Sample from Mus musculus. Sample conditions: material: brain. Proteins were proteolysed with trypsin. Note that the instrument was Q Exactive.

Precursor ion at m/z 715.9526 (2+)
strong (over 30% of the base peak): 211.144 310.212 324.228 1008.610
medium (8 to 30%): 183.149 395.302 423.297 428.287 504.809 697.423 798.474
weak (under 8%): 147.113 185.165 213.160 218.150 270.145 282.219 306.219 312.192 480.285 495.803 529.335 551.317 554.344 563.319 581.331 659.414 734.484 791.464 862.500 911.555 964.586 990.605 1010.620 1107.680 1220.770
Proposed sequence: IPLVPLTPATPIAK
Est. probability: 0.99
Modifications: none; Share of listed intensity explained: 96%; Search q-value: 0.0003; Protein: Immunoglobulin G-binding protein G (spg, P06654); Neutral mass: 1429.891 Da; Peptide ends: one end was not made by the enzyme; Residues whose order the peaks leave open: P8-A9, P11-I12
Explained peaks: 147.113 (y1) | 183.149 (a2) | 185.165 (int. LV-CO) | 211.144 (b2) | 213.160 (int. LV) | 218.150 (y2) | 270.145 (int. TPA) | 306.219 (b3-H2O) | 310.212 (int. PLV) | 312.192 (int. PLT) | 324.228 (b3) | 395.302 (a4) | 423.297 (b4) | 428.287 (y4) | 480.285 (int. PLTPA) | 495.803 (y10-H2O²⁺) | 504.809 (y10²⁺) | 529.335 (y5) | 551.317 (int. PATPIA) | 554.344 (y11²⁺) | 581.331 (int. PLTPAT) | 659.414 (y13²⁺) | 697.423 (y7) | 734.484 (b7) | 798.474 (y8) | 911.555 (y9) | 990.605 (y10-H2O) | 1008.610 (y10) | 1107.680 (y11) | 1220.770 (y12)